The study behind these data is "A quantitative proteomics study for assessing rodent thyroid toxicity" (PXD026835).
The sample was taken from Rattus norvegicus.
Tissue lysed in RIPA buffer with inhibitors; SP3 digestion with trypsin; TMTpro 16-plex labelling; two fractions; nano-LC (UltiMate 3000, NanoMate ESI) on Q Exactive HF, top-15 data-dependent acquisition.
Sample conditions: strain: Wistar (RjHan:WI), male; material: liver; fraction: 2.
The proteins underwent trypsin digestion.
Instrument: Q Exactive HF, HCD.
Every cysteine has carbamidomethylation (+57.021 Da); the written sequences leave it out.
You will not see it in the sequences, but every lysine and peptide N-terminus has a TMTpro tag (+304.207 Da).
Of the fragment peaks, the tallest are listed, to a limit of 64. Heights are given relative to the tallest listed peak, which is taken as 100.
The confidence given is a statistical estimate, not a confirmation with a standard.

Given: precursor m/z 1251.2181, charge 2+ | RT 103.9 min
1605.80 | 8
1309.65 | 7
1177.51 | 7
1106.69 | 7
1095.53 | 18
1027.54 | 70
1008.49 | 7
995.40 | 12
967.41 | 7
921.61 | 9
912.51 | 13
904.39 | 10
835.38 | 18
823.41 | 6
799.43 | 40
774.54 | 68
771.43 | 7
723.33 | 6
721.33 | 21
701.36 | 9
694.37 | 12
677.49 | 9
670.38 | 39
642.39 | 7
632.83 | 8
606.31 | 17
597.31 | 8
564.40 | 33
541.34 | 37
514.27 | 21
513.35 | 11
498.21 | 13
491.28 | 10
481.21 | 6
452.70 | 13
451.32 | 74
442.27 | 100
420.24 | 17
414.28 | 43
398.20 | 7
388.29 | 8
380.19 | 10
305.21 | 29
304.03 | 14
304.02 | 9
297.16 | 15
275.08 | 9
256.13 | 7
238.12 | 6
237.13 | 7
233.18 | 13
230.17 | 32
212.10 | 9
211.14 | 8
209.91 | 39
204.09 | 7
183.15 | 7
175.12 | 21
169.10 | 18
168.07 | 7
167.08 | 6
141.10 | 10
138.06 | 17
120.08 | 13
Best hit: HVEELDPSALANFPLLK - confident
Elemental formula: C103[13C]14H187N23[15N]4O32 | Explained intensity: 57% | Bonds covered: 12 of 16 | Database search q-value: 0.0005 | Protein: Glutathione S-transferase alpha-3 (Gsta3, P04904) | Observed mass: 2500.422 Da | Residues whose order the peaks leave open: P7-L10, A11-N12
Matched peaks:
1605.80 | 8 [?]
1309.65 | 7 [?]
1177.51 | 7 [?]
1106.69 | 7 [y7]
1095.53 | 18 [?]
1027.54 | 70 [b6]
1008.49 | 7 [?]
995.40 | 12 [?]
967.41 | 7 [?]
921.61 | 9 [y5]
912.51 | 13 [b5]
904.39 | 10 [?]
835.38 | 18 [?]
823.41 | 6 [?]
799.43 | 40 [b4]
774.54 | 68 [y4]
771.43 | 7 [a4]
723.33 | 6 [?]
721.33 | 21 [?]
701.36 | 9 [?]
694.37 | 12 [?]
677.49 | 9 [y3]
670.38 | 39 [b3]
642.39 | 7 [a3]
632.83 | 8 [b9-H2O²⁺]
606.31 | 17 [?]
597.31 | 8 [b8-H2O²⁺]
564.40 | 33 [y2]
541.34 | 37 [b2]
514.27 | 21 [?]
513.35 | 11 [a2]
498.21 | 13 [?]
491.28 | 10 [?]
481.21 | 6 [?]
452.70 | 13 [?]
451.32 | 74 [y1]
442.27 | 100 [b1]
420.24 | 17 [?]
414.28 | 43 [a1]
398.20 | 7 [?]
388.29 | 8 [?]
380.19 | 10 [?]
305.21 | 29 [intact tag]
304.03 | 14 [?]
304.02 | 9 [?]
297.16 | 15 [?]
275.08 | 9 [?]
256.13 | 7 [PSA internal]
238.12 | 6 [PSA-H2O internal]
237.13 | 7 [?]
233.18 | 13 [?]
230.17 | 32 [?]
212.10 | 9 [?]
211.14 | 8 [PL internal]
209.91 | 39 [?]
204.09 | 7 [?]
183.15 | 7 [PL-CO internal]
175.12 | 21 [?]
169.10 | 18 [?]
168.07 | 7 [?]
167.08 | 6 [?]
141.10 | 10 [?]
138.06 | 17 [?]
120.08 | 13 [F immonium]